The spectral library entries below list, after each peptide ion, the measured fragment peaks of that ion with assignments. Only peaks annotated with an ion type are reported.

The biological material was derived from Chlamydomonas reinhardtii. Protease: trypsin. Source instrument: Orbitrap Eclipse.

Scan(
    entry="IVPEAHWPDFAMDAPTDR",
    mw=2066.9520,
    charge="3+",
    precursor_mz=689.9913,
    msms=[(159.092,2,"immonium W"),(175.119,10,"y1"),(185.165,63,"a2"),(199.108,2,"internal PT"),(209.103,2,"internal AH"),(213.087,2,"internal PD"),(213.160,30,"b2"),(227.103,3,"internal PE"),(244.627,8,"y4²⁺"),(247.075,2,"internal MD"),(296.151,2,"internal HW-CO"),(298.140,3,"internal PEA"),(318.112,3,"internal AMD"),(324.145,6,"internal HW"),(391.193,2,"y3"),(395.183,3,"internal AHW"),(403.179,4,"y7²⁺"),(435.199,15,"internal PEAH"),(471.220,3,"y4-NH3"),(488.247,37,"y4"),(559.284,41,"y5"),(618.272,4,"y11²⁺"),(619.274,46,"y16³⁺"),(621.278,30,"internal PEAHW"),(674.310,37,"y6"),(677.260,3,"internal PDFAMD"),(711.312,3,"y12²⁺"),(779.841,3,"y13²⁺"),(805.350,22,"y7"),(815.358,5,"y14²⁺"),(876.387,8,"y8"),(919.402,3,"y16-H2O²⁺"),(928.406,100,"y16²⁺"),(1023.456,10,"y9"),(1138.482,2,"y10"),(1235.535,41,"y11"),(1263.615,3,"b11"),(1421.615,9,"y12")]
)
Confidence: confident, 99%

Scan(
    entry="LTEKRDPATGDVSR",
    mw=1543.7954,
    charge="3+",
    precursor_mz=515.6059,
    msms=[(169.097,13,"internal PA"),(175.119,15,"y1"),(187.144,28,"a2"),(197.129,20,"b2-H2O"),(361.220,44,"y3"),(372.207,90,"b6²⁺"),(401.708,60,"y8²⁺"),(456.252,28,"b8²⁺"),(459.220,14,"y9²⁺"),(509.604,67,"precursor-H2O³⁺"),(509.938,90,"precursor-H2O³⁺ 13C"),(529.274,16,"internal EKRD"),(533.270,54,"y5"),(601.319,75,"y11²⁺"),(634.317,82,"y6"),(656.834,23,"y12-H2O²⁺"),(665.840,83,"y12²⁺"),(707.357,15,"y13-H2O²⁺"),(716.365,83,"y13²⁺"),(743.407,60,"b6"),(802.407,100,"y8")]
)
Confidence: confident, 99%